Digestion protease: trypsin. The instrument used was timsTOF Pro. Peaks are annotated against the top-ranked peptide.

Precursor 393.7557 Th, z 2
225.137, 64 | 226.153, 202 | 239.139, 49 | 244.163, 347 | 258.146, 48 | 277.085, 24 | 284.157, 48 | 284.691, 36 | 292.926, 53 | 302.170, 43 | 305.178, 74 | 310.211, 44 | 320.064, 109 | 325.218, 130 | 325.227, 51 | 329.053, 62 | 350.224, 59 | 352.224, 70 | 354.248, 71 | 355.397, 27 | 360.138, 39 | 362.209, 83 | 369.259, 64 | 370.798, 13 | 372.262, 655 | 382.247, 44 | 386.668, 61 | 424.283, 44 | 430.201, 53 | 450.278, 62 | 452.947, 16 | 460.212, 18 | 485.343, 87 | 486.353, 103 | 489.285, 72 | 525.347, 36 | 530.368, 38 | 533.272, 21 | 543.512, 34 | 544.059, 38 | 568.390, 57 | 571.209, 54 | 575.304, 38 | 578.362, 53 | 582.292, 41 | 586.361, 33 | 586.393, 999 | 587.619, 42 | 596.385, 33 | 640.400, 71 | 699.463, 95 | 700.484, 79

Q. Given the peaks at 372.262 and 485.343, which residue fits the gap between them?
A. The gap equals 113.081 and corresponds to leucine or isoleucine (L/I), which has a residue mass of 113.084.

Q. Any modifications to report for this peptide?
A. No, nothing to report.

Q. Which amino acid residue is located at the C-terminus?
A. The residue is lysine (K).

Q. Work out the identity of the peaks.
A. y_2 at 244.163; y_3 at 372.262; y_4 at 485.343; y_5 at 586.393; y_6 at 699.463; b_3 at 302.170; b_6 at 640.400; y_2-H2O at 226.153; y_3-H2O at 354.248; y_5-H2O at 568.390; y_5-H2O(2+) at 284.691; b_3-H2O at 284.157; b_5-H2O at 525.347

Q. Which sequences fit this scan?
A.
* SITLKPK | 99%